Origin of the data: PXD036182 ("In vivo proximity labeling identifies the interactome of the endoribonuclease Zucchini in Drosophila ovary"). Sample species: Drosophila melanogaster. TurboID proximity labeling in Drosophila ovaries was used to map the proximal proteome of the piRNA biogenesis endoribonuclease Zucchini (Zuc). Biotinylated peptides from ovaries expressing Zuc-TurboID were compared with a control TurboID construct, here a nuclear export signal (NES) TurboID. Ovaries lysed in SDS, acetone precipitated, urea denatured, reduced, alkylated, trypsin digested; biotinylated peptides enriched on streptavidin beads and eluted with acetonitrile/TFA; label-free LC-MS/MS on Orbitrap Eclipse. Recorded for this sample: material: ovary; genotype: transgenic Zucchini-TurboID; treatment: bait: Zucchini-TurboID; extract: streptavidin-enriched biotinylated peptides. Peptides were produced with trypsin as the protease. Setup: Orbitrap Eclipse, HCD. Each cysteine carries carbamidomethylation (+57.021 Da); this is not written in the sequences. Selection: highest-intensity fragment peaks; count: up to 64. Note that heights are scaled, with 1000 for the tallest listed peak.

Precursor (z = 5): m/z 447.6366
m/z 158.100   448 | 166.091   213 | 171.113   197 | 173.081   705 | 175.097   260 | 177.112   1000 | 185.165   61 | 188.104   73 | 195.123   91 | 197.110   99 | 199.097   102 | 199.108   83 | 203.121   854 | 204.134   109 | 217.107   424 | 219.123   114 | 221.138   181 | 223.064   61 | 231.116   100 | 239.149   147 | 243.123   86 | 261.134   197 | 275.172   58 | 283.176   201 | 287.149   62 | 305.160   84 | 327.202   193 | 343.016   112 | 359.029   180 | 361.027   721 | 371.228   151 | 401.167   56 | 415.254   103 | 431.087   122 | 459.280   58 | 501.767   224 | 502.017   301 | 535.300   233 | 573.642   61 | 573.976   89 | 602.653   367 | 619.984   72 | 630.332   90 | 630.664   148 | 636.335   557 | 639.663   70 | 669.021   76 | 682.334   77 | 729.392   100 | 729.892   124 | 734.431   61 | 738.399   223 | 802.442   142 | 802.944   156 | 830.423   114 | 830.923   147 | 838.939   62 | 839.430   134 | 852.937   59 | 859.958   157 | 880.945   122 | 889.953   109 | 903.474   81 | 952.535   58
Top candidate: MVPTSDKGRFYAFGRVFAGK
Confidence: 99%
Modified residues: none
Chemical formula: C103H156N28O26S
Theoretical neutral mass: 2233.1466 Da
Error: -0.0 ppm
Matched intensity: 29%
Backbone bonds with an ion: 10 of 19
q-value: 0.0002
Species: Drosophila melanogaster
Precursor neutral mass: 2233.147 Da
Residues whose order the peaks leave open: M1-V2, G8-Y11, A12-F13, G14-F17, G19-K20
Peak identities: 203.12 a2, 204.13 y2, 231.12 b2, 275.17 y3, 401.17 internal-PTSD, 535.30 y14+++, 573.64 y15+++, 573.98 y15+++ isotope, 602.65 y16+++, 636.34 y17+++, 729.89 y13-NH3++, 734.43 y7, 738.40 y13++, 802.44 y14++, 802.94 y14++ isotope, 859.96 y15++, 903.47 y16++, 952.54 y9